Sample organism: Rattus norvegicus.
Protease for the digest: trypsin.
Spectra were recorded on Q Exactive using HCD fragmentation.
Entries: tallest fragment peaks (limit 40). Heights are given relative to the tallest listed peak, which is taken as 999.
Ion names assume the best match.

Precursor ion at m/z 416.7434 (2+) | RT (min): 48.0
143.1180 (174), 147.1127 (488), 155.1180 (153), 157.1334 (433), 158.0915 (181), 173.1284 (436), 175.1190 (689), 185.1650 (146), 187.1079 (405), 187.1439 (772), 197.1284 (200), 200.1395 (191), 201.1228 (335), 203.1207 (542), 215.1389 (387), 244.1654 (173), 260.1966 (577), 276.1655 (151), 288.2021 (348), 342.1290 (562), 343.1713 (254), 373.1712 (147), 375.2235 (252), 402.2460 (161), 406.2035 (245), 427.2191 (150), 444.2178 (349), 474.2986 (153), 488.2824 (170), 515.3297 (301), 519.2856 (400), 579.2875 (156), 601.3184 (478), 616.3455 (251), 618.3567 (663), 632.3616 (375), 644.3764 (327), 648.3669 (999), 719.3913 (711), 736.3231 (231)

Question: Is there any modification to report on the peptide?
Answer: No modification to report.

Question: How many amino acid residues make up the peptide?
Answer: 8 residues.

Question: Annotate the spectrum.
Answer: 147.1127 -> y1; 173.1284 -> a2; 201.1228 -> b2; 260.1966 -> y2; 373.1712 -> internal GTVD; 375.2235 -> y3; 632.3616 -> y6; 719.3913 -> y7

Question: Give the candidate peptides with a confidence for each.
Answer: LSGTVDIK
Probability: 99%
Other contenders: nothing close

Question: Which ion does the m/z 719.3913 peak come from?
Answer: m/z 719.3913 corresponds to y7, i.e. the last 7 residues (SGTVDIK), charge 1+.

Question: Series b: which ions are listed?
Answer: b2.